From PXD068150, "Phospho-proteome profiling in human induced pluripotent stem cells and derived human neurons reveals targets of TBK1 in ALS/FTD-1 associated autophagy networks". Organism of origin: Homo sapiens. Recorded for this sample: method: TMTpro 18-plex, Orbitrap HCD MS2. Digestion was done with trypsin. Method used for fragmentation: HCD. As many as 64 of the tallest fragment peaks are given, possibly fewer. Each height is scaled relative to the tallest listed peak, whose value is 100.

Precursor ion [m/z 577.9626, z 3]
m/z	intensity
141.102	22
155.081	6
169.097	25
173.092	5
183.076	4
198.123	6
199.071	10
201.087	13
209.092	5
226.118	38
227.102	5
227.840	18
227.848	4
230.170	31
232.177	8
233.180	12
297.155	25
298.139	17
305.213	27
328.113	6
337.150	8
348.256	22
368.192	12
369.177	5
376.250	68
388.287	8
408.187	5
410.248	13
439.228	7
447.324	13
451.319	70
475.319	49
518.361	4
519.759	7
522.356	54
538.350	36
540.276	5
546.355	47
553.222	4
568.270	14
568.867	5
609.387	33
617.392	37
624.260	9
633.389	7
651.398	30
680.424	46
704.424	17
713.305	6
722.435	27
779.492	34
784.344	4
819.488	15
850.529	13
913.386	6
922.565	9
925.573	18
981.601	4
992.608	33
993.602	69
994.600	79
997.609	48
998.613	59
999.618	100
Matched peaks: 199.07 b2-H2O, 305.21 tag ion, 328.11 b3-H2O, 410.25 y5++, 451.32 y1, 522.36 y2, 553.22 b5-H2O, 624.26 b6-H2O, 633.39 y3-H2O, 651.40 y3, 704.42 y4-H2O, 713.31 b7, 722.44 y4, 784.34 b8, 819.49 y5, 913.39 b9
Putative IDs:
  ESEPQAAAEPAEAK(tmtpro) (0.99)
Modified residues: a TMTpro tag on K14; Chemical formula: C67[13C]7H119N17[15N]2O28; Monoisotopic mass: 1730.8647 Da; Backbone bonds with an ion: 7 of 13; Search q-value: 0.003; Observed mass: 1730.866 Da; Order not shown by the fragments: E1-A7